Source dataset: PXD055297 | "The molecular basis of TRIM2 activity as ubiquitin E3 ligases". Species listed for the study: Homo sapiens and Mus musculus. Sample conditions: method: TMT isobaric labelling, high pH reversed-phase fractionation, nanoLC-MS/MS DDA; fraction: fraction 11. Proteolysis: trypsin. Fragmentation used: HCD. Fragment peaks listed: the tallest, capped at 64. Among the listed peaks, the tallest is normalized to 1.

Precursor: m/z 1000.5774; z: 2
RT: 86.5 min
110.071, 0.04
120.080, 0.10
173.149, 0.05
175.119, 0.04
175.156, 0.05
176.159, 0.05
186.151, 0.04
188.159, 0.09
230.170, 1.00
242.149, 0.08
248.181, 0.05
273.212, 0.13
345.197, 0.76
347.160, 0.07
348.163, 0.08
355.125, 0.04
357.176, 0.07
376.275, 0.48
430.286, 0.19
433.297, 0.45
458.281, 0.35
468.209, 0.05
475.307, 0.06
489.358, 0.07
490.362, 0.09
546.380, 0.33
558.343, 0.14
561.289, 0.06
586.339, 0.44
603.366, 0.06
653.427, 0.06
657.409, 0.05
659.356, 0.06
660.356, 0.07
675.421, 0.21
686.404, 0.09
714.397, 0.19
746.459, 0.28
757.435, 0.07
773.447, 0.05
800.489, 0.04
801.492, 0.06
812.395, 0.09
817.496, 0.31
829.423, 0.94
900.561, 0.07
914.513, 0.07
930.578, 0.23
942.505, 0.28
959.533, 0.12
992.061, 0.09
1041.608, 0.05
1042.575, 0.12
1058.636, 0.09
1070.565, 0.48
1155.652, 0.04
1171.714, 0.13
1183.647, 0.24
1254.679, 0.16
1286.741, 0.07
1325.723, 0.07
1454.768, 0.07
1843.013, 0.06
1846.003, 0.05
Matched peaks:
mz,ion
376.275,y1 +K[TMT6plex]
433.297,y2 +G
546.380,y3 +L
675.421,y4 +E
746.459,y5 +A
817.496,y6 +A
930.578,y7 +L
1058.636,y8 +Q
1171.714,y9 +L
1286.741,y10 +D
345.197,b1 +[TMT6plex]-D
458.281,b2 +L
586.339,b3 +Q
714.397,b4 +Q
829.423,b5 +D
942.505,b6 +L
1070.565,b7 +Q
1183.647,b8 +L
1254.679,b9 +A
1325.723,b10 +A
1454.768,b11 +E
657.409,y4-H2O
1041.608,y8-NH3
812.395,b5-NH3
430.286,a2
558.343,a3
686.404,a4
914.513,a6
1042.575,a7
1155.652,a8
992.061,prec-NH3++
242.149,int LQ
357.176,int QDL
230.170,whole tag
Peptide call: [TMT6plex]-DLQQDLQLAAELGK[TMT6plex]
Probability correct: 99%
Mods: a TMT 6/10/11-plex tag on the N-terminus and a TMT 6/10/11-plex tag on K14
Elemental formula: C82[13C]8H152N20[15N]2O28
Matched intensity: 82%
Bond coverage: 13 of 13
Measured neutral mass: 1999.140 Da
Residues the ladder does not order: none